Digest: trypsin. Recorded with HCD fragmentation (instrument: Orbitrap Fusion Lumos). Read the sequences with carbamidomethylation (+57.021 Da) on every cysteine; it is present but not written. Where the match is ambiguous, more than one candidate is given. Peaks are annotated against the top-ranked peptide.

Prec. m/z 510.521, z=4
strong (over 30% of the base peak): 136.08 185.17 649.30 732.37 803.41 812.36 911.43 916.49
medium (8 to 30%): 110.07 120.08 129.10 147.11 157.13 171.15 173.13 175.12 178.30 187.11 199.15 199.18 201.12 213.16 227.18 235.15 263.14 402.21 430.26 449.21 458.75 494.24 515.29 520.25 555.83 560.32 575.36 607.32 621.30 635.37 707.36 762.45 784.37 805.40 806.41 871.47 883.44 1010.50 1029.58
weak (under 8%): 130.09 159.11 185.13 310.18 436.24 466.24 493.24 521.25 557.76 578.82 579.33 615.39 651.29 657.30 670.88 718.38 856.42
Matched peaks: no assignments
Peptide matches: none found